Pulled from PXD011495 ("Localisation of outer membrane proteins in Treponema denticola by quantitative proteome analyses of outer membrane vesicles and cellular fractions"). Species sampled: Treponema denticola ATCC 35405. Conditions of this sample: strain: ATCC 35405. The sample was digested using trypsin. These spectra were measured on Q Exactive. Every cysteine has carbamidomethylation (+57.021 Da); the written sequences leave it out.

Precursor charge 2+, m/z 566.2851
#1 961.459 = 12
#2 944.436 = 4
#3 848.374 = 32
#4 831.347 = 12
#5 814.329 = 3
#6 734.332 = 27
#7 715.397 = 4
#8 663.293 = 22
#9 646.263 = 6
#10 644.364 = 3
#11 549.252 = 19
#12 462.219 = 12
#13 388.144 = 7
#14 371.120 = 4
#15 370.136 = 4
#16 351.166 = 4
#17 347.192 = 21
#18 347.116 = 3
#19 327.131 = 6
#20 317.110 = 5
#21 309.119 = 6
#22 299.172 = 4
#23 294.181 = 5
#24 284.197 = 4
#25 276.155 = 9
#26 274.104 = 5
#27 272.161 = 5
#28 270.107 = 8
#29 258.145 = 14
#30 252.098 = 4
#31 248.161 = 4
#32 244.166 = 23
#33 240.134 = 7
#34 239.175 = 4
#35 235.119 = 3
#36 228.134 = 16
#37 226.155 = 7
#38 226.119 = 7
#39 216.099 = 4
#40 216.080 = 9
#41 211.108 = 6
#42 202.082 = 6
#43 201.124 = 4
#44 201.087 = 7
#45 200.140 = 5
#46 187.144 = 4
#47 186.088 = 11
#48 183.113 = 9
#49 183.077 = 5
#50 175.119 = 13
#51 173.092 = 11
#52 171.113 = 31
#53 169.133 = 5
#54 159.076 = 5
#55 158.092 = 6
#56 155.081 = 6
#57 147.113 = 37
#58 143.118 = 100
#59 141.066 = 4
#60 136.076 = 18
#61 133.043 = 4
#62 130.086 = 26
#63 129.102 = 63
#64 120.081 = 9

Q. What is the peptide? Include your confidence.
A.
1. GILNANSDAEK, very strong

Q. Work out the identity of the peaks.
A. 129.102 (y1-H2O), 130.086 (y1-NH3), 143.118 (a2), 147.113 (y1), 158.092 (internal NA-CO), 171.113 (b2), 173.092 (internal AE-CO), 183.077 (internal AE-H2O), 186.088 (internal NA), 200.140 (internal LN-CO), 201.087 (internal AE), 202.082 (internal NS), 228.134 (internal LN), 258.145 (y2-H2O), 274.104 (internal SDA), 276.155 (y2), 284.197 (b3), 299.172 (internal LNA), 317.110 (internal NSD), 347.192 (y3), 388.144 (internal ANSD), 462.219 (y4), 549.252 (y5), 646.263 (y6-NH3), 663.293 (y6), 734.332 (y7), 831.347 (y8-NH3), 848.374 (y8), 944.436 (y9-NH3), 961.459 (y9)

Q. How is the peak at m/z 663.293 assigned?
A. Identity of m/z 663.293: y6 - the last 6 residues (NSDAEK), charge 1+.

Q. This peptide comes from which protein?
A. TPR domain protein (TDE_1220, Q73ND5), residues 384 to 394.